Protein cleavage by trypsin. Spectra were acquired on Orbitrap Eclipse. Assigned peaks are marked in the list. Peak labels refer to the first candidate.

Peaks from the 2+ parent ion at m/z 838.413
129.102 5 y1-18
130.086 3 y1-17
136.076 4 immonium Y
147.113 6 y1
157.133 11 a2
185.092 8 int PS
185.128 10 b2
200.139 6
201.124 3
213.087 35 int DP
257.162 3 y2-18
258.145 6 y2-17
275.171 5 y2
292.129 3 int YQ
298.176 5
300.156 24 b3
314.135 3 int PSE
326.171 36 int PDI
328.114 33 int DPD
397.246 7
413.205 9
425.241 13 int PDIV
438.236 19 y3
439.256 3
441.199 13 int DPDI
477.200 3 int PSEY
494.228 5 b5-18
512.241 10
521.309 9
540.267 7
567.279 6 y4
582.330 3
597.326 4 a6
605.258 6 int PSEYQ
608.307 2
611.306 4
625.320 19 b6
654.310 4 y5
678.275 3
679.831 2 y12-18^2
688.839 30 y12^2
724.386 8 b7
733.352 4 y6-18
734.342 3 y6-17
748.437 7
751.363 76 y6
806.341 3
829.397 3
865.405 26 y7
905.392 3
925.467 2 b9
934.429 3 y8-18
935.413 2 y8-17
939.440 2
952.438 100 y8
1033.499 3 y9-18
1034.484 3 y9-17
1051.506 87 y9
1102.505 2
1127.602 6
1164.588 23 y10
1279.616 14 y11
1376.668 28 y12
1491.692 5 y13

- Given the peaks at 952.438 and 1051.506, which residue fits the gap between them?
  A difference of 99.068 is observed; it matches valine (V), residue mass 99.068.

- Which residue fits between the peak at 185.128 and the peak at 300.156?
  The separation is 115.028, consistent with aspartate (D) at residue mass 115.027.

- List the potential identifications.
  LADPDIVSNPSEYQK [0.99]